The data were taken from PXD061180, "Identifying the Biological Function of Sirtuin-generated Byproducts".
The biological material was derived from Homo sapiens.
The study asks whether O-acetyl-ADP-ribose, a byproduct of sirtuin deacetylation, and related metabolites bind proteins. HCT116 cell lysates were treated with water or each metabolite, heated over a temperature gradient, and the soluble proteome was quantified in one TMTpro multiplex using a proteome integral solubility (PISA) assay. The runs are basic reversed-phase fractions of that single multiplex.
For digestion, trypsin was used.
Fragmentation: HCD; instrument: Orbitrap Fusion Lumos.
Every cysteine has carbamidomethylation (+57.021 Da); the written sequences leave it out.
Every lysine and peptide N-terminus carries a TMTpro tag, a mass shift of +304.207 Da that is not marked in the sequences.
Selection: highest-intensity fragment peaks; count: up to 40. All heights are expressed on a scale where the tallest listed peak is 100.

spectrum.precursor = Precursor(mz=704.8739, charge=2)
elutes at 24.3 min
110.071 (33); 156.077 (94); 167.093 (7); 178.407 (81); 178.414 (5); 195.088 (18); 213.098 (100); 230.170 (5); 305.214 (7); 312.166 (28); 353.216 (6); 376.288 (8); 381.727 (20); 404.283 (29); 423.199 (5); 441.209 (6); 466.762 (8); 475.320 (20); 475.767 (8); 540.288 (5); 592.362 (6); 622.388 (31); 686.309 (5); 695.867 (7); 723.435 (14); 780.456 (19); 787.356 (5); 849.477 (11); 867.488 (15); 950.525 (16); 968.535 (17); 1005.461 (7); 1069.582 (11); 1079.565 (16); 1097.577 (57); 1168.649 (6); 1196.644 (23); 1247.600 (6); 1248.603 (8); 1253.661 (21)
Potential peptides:
1. VAFTGSTEVGH - 0.99
PTMs: only the fixed ones; Theoretical neutral mass: 1407.7319 Da; Mass error: +1.0 ppm; Bonds covered: 10 of 10; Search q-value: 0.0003; Specificity: one end was not made by the enzyme; Residues whose order the peaks leave open: none
Identified fragments:
* 213.098 = y2
* 156.077 = y1
* 1097.577 = b8
* 110.071 = immonium H
* 622.388 = b3
* 404.283 = b1
* 312.166 = y3
* 1196.644 = b9
* 1253.661 = b10
* 475.320 = b2
* 780.456 = b5
* 195.088 = y2-H2O
* 968.535 = b7
* 1079.565 = b8-H2O
* 950.525 = b7-H2O
* 867.488 = b6
* 723.435 = b4
* 849.477 = b6-H2O
* 1069.582 = a8
* 376.288 = a1
* 1005.461 = y10
* 305.214 = whole tag
* 695.867 = precursor-H2O(2+)
* 1168.649 = a9
* 441.209 = y4
* 686.309 = y7
* 787.356 = y8
* 423.199 = y4-H2O